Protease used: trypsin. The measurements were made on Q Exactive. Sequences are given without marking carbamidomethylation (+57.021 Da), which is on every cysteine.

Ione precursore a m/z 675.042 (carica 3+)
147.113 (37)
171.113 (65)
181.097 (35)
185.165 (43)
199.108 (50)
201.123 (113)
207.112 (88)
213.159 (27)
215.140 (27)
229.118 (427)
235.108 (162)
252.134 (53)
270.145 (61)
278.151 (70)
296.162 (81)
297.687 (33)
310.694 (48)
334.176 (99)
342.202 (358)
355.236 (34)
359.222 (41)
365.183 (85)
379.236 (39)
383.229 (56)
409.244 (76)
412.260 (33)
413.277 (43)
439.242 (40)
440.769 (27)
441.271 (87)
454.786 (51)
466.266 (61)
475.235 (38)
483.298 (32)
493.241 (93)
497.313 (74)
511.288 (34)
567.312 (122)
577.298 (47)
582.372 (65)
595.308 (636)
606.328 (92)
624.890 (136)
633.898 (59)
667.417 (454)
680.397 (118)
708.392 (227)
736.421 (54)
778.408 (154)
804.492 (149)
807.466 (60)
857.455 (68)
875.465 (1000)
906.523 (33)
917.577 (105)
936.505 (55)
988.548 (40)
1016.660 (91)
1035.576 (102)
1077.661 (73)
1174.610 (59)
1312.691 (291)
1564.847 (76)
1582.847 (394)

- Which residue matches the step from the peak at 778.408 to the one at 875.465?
  Observed difference: 97.057. Matching residue: proline (P). Residue mass: 97.053.

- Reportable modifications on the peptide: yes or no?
  Modifications to report: none.

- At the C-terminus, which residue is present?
  It is lysine (K).

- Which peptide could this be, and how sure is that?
  VELVPPTLGEIPTAIQSMK (confidence 99%)

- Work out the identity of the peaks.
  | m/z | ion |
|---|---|
| 147.113 | y1 |
| 171.113 | internal LG |
| 181.097 | internal PT-H2O |
| 185.165 | internal LV-CO |
| 199.108 | internal PT |
| 201.123 | a2 |
| 213.159 | internal LV |
| 215.140 | internal TL |
| 229.118 | b2 |
| 252.134 | internal PTA-H2O |
| 270.145 | internal PTA |
| 278.151 | y2 |
| 296.162 | internal PPT |
| 342.202 | b3 |
| 365.183 | y3 |
| 383.229 | internal IPTA |
| 409.244 | internal PPTL |
| 413.277 | a4 |
| 441.271 | b4 |
| 466.266 | internal PPTLG |
| 475.235 | y4-H2O |
| 493.241 | y4 |
| 511.288 | internal PTAIQ |
| 595.308 | internal PPTLGE |
| 606.328 | y5 |
| 736.421 | b7 |
| 778.408 | y7 |
| 857.455 | y8-H2O |
| 875.465 | y8 |
| 906.523 | b9 |
| 988.548 | y9 |
| 1035.576 | b10 |
| 1174.610 | y11 |
| 1564.847 | y15-H2O |
| 1582.847 | y15 |